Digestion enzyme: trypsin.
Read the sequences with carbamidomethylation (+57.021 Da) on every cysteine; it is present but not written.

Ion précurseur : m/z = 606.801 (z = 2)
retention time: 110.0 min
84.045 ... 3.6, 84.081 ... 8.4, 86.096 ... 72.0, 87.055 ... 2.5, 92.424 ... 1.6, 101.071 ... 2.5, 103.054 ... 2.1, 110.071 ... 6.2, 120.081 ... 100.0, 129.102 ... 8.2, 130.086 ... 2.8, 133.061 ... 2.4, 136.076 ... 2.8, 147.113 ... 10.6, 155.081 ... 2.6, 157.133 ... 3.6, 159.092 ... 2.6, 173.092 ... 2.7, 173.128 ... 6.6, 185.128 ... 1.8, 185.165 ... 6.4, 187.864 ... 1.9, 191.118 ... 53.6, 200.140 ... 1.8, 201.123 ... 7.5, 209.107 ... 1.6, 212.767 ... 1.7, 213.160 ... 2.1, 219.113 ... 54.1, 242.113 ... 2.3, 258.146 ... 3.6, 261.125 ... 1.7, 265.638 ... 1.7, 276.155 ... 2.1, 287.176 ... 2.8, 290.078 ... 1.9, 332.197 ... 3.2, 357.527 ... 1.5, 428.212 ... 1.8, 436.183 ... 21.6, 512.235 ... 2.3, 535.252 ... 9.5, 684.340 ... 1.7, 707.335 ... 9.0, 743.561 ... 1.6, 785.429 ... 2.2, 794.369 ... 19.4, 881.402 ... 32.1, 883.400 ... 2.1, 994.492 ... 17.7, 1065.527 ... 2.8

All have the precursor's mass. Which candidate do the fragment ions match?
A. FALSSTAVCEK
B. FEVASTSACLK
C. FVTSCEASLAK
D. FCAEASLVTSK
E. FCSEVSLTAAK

Selected: A, FALSSTAVCEK.

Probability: 0.99
What each peak is: 147.113 y1+, 276.155 y2+, 436.183 y3+, 535.252 y4+, 707.335 y6+, 794.369 y7+, 881.402 y8+, 994.492 y9+, 1065.527 y10+, 219.113 b2+, 332.197 b3+, 129.102 y1-H2O+, 130.086 y1-NH3+, 258.146 y2-H2O+, 191.118 a2+, 155.081 int(TA-H2O), 157.133 int(AL-CO), 173.092 int(TA), 173.128 int(LS-CO), 185.128 int(AL), 201.123 int(LS), 290.078 int(CE), 84.045 immonium E-H2O, 84.081 immonium K-NH3, 86.096 immonium L/I, 120.081 immonium F